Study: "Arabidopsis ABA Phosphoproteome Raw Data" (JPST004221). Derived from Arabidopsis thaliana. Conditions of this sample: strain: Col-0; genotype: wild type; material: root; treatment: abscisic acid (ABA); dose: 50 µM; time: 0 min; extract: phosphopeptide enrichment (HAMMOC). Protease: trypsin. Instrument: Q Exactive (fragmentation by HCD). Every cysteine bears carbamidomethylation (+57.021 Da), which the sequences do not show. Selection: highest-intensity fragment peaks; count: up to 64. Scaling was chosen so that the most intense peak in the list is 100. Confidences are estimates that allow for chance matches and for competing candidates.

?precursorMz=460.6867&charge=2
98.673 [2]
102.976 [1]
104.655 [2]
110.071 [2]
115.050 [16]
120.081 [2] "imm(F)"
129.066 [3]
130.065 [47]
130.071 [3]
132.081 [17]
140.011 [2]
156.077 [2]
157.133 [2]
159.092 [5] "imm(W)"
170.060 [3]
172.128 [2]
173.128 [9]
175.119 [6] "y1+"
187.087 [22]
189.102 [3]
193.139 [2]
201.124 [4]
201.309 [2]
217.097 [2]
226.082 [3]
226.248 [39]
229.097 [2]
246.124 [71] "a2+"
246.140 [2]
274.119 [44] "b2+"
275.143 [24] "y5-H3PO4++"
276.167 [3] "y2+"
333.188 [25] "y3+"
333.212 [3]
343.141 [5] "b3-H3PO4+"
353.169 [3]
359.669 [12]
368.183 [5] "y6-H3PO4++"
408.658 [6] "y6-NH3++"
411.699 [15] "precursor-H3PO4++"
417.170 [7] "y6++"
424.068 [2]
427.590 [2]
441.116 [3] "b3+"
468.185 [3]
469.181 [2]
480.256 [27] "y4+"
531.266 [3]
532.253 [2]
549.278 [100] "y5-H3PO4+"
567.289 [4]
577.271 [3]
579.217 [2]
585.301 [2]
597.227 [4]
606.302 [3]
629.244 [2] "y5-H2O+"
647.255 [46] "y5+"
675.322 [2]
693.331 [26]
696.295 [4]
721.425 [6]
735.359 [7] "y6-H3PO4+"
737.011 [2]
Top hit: SWS[Phospho]FGTR
Confidence: almost certain, 99%
Mods: phosphorylation on S3
Share of listed intensity explained: 59%
Backbone bonds with an ion: 6 of 6
Order taken from the database: none